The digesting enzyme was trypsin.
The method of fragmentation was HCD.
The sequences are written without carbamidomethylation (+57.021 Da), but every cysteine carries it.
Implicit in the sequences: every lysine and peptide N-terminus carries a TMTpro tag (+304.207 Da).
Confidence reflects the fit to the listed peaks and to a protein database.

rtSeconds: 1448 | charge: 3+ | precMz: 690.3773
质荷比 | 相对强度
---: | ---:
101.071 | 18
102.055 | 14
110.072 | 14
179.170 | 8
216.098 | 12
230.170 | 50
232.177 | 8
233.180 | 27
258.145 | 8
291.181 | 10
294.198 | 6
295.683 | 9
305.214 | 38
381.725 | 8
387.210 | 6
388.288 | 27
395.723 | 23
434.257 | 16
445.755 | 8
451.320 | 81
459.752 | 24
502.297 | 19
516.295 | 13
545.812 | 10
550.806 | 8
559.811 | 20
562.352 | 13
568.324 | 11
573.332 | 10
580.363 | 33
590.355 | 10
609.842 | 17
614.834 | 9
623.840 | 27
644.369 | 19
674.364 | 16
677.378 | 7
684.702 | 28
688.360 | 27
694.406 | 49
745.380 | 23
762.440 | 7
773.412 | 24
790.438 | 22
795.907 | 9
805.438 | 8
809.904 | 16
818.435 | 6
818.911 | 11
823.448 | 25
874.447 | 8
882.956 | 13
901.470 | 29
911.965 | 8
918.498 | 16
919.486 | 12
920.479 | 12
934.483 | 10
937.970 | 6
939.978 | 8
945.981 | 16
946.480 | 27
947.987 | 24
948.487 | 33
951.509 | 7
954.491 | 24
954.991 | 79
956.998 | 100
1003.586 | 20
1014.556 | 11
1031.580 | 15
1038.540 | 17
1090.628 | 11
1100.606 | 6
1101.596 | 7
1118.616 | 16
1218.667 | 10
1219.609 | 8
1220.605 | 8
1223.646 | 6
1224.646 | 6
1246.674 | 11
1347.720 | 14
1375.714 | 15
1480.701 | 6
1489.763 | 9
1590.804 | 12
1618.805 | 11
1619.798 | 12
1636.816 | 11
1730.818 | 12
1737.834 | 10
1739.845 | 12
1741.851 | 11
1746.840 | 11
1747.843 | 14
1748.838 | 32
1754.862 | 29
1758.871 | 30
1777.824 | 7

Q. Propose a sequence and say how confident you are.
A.
1. ERAEQLSQENEK [0.99]

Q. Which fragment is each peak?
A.
101.071 imm(Q)
102.055 imm(E)
216.098 SQ internal
295.683 b2 2+
305.214 cleaved tag
387.210 b4-NH3 2+
395.723 b4 2+
434.257 b1
451.320 y1
459.752 b5 2+
516.295 b6 2+
550.806 b7-H2O 2+
559.811 b7 2+
562.352 y2-H2O
573.332 b2-NH3
580.363 y2
590.355 b2
614.834 b8-H2O 2+
623.840 b8 2+
644.369 b3-NH3
677.378 y3-NH3
684.702 p-NH3 3+
688.360 b9 2+
694.406 y3
745.380 b10 2+
762.440 a4
773.412 b4-NH3
790.438 b4
805.438 y4-H2O
809.904 b11 2+
818.435 y11 2+
823.448 y4
901.470 b5-NH3
918.498 b5
934.483 y5-NH3
951.509 y5
1003.586 a6
1014.556 b6-NH3
1031.580 b6
1038.540 y6
1100.606 b7-H2O
1101.596 b7-NH3
1118.616 b7
1246.674 b8
1347.720 a9
1375.714 b9
1489.763 b10
1590.804 a11
1618.805 b11
1619.798 b11 13C